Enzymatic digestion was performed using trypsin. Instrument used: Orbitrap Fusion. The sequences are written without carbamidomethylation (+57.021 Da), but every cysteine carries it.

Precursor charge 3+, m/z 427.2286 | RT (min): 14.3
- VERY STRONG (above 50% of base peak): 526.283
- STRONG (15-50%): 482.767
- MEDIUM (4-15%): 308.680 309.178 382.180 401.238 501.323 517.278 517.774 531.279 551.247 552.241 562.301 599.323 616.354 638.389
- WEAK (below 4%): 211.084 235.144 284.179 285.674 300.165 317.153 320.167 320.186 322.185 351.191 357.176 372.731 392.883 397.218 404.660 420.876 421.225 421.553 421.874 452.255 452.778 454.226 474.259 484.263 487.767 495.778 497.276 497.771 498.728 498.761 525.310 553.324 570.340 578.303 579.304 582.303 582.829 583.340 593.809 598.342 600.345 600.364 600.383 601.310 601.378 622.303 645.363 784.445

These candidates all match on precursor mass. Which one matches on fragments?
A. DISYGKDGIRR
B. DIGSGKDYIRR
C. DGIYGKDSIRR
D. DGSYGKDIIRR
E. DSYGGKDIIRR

A, that is, DISYGKDGIRR. Matched b and y ions per candidate: 8 for A, 3 for B, 2 for C, 1 for D and 1 for E.

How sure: 99%
Identified fragments: 300.165 -> y5-NH3++, 308.680 -> y5++, 322.185 -> y8+++, 351.191 -> y9+++, 372.731 -> y6++, 401.238 -> y7++, 421.225 -> prec-H2O+++, 421.553 -> prec-NH3+++, 474.259 -> y8-NH3++, 482.767 -> y8++, 501.323 -> y4, 517.278 -> y9-H2O++, 517.774 -> y9-NH3++, 526.283 -> y9++, 582.829 -> y10++, 598.342 -> y5-H2O, 599.323 -> y5-NH3, 616.354 -> y5, 784.445 -> y7-NH3